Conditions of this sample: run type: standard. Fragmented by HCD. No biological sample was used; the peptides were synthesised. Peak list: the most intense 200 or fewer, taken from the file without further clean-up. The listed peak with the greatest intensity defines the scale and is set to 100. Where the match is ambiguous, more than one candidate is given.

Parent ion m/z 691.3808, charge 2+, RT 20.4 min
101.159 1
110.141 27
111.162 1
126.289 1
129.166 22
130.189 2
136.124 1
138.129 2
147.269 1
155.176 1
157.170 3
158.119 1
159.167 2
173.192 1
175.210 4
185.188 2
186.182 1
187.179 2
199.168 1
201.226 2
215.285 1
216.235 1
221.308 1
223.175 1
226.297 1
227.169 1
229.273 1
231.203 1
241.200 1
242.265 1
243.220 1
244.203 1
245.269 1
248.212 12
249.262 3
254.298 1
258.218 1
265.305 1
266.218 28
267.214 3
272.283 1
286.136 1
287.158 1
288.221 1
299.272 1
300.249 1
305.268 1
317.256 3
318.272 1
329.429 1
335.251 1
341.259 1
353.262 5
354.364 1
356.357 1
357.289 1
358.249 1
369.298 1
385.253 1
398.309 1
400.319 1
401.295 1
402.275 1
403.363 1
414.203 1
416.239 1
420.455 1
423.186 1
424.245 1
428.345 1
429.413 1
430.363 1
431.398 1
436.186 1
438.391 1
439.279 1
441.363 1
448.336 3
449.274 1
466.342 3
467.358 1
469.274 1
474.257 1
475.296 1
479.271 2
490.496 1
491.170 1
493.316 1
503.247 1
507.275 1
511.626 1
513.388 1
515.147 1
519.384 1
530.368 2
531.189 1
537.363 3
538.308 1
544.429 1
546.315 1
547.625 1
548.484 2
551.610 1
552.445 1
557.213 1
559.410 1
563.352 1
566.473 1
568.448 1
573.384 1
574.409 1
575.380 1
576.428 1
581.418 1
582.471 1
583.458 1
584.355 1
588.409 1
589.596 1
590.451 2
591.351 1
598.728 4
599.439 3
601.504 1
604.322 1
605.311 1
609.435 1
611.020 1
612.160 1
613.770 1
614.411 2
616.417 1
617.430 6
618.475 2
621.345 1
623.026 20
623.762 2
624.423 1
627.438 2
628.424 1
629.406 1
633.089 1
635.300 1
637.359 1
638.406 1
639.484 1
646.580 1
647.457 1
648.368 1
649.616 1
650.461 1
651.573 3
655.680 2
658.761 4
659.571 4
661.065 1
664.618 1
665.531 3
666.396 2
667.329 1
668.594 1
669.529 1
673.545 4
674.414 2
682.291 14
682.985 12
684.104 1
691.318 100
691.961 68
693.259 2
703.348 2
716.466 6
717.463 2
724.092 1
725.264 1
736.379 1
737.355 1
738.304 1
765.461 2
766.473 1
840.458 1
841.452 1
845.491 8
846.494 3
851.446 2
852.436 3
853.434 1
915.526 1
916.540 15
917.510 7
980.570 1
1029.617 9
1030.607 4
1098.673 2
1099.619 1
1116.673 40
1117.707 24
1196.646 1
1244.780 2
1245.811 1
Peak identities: 604.322 (b11++)
Sequence: HKSIAEVSQNLR
Confidence: 0.60
Alternative assignments: other (confidence 0.40)
Observed mass: 1380.747 Da